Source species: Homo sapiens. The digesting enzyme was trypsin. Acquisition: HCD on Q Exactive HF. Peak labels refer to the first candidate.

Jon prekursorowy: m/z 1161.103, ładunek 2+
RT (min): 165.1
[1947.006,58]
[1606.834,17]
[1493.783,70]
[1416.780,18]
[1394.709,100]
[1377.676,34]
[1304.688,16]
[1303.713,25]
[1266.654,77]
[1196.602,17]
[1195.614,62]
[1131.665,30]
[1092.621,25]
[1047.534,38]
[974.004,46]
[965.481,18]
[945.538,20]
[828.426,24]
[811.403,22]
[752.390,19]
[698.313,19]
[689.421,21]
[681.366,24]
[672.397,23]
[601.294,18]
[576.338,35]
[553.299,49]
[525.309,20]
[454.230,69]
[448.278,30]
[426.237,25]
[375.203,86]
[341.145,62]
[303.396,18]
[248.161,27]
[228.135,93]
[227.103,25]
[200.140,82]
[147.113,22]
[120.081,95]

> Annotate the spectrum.
imm. F (120.081) | y1 (147.113) | a2 (200.140) | internal PE (227.103) | b2 (228.135) | y2 (248.161) | internal PEN (341.145) | b3 (375.203) | y4 (448.278) | internal PENL (454.230) | internal PENLV (553.299) | y5 (576.338) | b5 (601.294) | y6-17 (672.397) | y6 (689.421) | b6-17 (698.313) | b7-17 (811.403) | b7 (828.426) | y8 (945.538) | y17^2 (974.004) | y18^2 (1047.534) | y10 (1195.614) | y11 (1266.654) | y12-17 (1377.676) | y12 (1394.709) | y13 (1493.783) | y17 (1947.006)

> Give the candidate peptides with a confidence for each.
NLFPENLVQACFQQIQTVTK
Confidence in the match: 99%
Lower-ranked matches: none close

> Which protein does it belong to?
Excitatory amino acid transporter 2 (SLC1A2, P43004), residues 174 to 193.

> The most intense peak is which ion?
The identity of the m/z 1394.709 peak is y12: the last 12 residues (QACFQQIQTVTK), charge 1+.

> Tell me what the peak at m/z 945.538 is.
mz=945.538; ion=y8; description=the last 8 residues (QQIQTVTK), charge 1+

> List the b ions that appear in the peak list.
b2, b3, b5 and b7.